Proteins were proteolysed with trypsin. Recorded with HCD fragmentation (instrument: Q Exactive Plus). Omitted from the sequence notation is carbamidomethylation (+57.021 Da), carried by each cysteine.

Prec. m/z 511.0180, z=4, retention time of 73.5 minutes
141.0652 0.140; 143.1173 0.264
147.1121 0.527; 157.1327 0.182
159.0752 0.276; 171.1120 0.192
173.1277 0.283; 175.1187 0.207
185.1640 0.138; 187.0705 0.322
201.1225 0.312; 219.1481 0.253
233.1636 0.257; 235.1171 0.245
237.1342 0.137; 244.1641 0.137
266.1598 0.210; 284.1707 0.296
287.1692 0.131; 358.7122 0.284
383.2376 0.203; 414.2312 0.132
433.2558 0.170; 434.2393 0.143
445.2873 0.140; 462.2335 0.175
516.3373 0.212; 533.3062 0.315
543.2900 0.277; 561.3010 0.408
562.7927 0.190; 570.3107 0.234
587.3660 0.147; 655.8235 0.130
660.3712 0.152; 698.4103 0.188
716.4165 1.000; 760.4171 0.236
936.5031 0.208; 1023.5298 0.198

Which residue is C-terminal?
K, that is, lysine.

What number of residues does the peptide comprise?
Residues: 20.

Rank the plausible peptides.
VFGSGLVAGETSGYPHVVHK (0.99)

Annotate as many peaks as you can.
- 143.1173: internal GL-CO
- 147.1121: y1
- 159.0752: internal GE-CO
- 171.1120: internal GL
- 187.0705: internal GE
- 219.1481: a2
- 235.1171: internal PH
- 237.1342: internal HV
- 266.1598: y2-H2O
- 284.1707: y2
- 358.7122: y6^2
- 383.2376: y3
- 433.2558: internal PHVV
- 533.3062: a6
- 543.2900: b6-H2O
- 561.3010: b6
- 562.7927: y10^2
- 570.3107: internal PHVVH
- 655.8235: y12^2
- 660.3712: b7
- 716.4165: y6
- 936.5031: y8
- 1023.5298: y9

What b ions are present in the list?
b6 and b7.

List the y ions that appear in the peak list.
y1, y2, y3, y6, y8, y9, y10 and y12.

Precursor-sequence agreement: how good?
The expected m/z is 511.0180, making the error 0.0 ppm.